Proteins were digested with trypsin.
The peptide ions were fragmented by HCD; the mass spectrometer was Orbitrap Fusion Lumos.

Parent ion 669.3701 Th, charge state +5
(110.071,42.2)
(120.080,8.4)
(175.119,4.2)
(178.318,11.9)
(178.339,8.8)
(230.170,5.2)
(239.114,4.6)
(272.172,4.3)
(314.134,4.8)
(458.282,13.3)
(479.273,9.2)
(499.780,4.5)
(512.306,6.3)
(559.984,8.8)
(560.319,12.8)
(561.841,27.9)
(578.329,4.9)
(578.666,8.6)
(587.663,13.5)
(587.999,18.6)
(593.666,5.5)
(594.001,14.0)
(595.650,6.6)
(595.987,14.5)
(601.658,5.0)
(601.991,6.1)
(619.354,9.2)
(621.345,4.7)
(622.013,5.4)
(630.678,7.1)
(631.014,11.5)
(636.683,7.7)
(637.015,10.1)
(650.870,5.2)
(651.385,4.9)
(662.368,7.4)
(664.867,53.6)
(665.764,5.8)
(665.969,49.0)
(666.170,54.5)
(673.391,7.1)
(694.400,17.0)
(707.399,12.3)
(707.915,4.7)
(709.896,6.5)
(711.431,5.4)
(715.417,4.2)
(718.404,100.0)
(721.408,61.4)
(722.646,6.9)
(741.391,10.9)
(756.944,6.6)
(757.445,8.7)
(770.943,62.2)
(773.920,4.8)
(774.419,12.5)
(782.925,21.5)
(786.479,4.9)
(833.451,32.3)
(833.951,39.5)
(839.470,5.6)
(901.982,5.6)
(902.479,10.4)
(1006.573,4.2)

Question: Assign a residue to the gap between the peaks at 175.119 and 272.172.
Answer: The two peaks differ by 97.053; this matches proline (P), residue mass 97.053.

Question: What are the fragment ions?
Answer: 110.071 = immonium H; 175.119 = y1; 230.170 = whole tag; 239.114 = int(HT); 272.172 = y2; 314.134 = int(PTD); 458.282 = b2; 479.273 = y13³⁺; 512.306 = y9²⁺; 559.984 = b12³⁺; 560.319 = b12³⁺+i; 561.841 = y10²⁺; 593.666 = b13³⁺; 601.658 = y16³⁺; 601.991 = y16³⁺+i; 619.354 = y11²⁺; 636.683 = b14³⁺; 637.015 = b14³⁺+i; 664.867 = b9²⁺; 665.764 = precursor-H2O⁵⁺; 665.969 = precursor-NH3⁵⁺; 666.170 = precursor-NH3⁵⁺+i; 694.400 = y6-NH3; 709.896 = y13-NH3²⁺; 711.431 = y6; 718.404 = y13²⁺; 721.408 = b10²⁺; 770.943 = b11²⁺; 773.920 = y14-H2O²⁺; 774.419 = y14-NH3²⁺; 782.925 = y14²⁺; 833.451 = y15²⁺; 833.951 = y15²⁺+i; 839.470 = b12²⁺; 901.982 = y16²⁺; 902.479 = y16²⁺+i; 1006.573 = y9-NH3

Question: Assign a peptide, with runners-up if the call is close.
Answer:
1. (tmt)-LDLERETIELVHTEPTDVAQLPSRVPR (prob. 99%)